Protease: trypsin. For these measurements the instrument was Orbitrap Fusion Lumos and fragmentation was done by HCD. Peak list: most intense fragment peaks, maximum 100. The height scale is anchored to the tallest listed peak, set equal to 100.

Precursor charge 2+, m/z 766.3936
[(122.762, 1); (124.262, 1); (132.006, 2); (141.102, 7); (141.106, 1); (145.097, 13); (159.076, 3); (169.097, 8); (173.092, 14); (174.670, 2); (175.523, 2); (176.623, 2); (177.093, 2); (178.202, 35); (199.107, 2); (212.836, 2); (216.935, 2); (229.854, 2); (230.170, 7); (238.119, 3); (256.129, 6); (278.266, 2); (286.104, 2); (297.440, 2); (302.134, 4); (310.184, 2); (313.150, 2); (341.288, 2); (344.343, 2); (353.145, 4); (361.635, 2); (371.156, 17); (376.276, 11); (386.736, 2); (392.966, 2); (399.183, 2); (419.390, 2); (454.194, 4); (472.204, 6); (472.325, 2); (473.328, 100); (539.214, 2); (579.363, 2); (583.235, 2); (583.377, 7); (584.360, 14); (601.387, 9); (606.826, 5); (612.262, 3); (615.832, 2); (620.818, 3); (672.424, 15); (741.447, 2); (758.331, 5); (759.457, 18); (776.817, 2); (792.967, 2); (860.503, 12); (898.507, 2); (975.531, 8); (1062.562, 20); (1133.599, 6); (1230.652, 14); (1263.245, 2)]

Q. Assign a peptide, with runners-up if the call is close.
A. TAEPASDTSAQPK(tmt) (confidence 0.99)

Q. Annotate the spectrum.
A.
- 376.276: y1
- 473.328: y2
- 601.387: y3
- 672.424: y4
- 759.457: y5
- 860.503: y6
- 975.531: y7
- 1062.562: y8
- 1133.599: y9
- 1230.652: y10
- 615.832: y10++
- 173.092: b2
- 302.134: b3
- 399.183: b4
- 583.377: y3-H2O
- 584.360: y3-NH3
- 741.447: y5-H2O
- 606.826: y10-H2O++
- 145.097: a2
- 141.102: internal-PA-CO
- 159.076: internal-AS
- 169.097: internal-PA
- 238.119: internal-PAS-H2O
- 256.129: internal-PAS
- 371.156: internal-PASD
- 472.204: internal-PASDT
- 230.170: tag ion

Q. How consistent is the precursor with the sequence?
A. Computed m/z 766.3937, giving -0.1 ppm error.

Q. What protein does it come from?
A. Zinc finger CCCH domain-containing protein 4 (Zc3h4, Q6ZPZ3), residues 1161 to 1173.

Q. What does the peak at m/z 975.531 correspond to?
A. Ion y7 is the peak at m/z 975.531: the last 7 residues (DTSAQPK), charge 1+.

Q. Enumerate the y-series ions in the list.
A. y1, y2, y3, y4, y5, y6, y7, y8, y9 and y10.